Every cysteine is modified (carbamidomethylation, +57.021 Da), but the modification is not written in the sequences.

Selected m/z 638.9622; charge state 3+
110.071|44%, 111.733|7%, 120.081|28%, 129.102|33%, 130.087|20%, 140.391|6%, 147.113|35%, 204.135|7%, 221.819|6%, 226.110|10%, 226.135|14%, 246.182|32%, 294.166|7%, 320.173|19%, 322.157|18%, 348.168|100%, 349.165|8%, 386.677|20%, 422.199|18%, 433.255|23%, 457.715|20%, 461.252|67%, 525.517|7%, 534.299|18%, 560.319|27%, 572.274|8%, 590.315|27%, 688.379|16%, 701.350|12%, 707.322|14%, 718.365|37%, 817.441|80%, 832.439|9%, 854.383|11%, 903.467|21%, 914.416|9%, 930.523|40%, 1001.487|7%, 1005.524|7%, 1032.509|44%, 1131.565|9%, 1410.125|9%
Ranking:
- HRHPDEAAFFDTAS(+27.99)TGK	0.40
- HRHPDEAAFFDT(+27.99)ASTGK	0.25
- HRHPDEAAFFDTAST(+27.99)GK	0.25
Peak labels, assuming the first:
  110.071 immonium H
  120.081 immonium F
  129.102 y1-H2O
  130.087 y1-NH3
  147.113 y1
  204.135 y2
  294.166 b2
  322.157 b5(2+)
  386.677 b6(2+)
  422.199 b7(2+)
  457.715 b8(2+)
  572.274 y11(2+)
  707.322 y7
  854.383 y8
  914.416 b8

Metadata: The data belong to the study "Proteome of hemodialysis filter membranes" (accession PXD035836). Species of origin: Homo sapiens. Dialyzers rinsed with saline, adsorbed proteins eluted with chaotropic buffer; SP3 digestion with trypsin/LysC, peptide desalting; nanoLC C18 reversed phase, label-free DDA on Orbitrap Fusion Lumos or Orbitrap Exploris 480 with FAIMS (-40/-60 V), technical duplicates. The sample: material: hemodialysis membrane eluate; clinical group: end stage renal disease; treatment: hemodialysis; extract: chaotropic buffer elution; time: day 9; method: Orbitrap Exploris 480 with FAIMS. The peptides result from digestion with trypsin. Peptides were fragmented with HCD.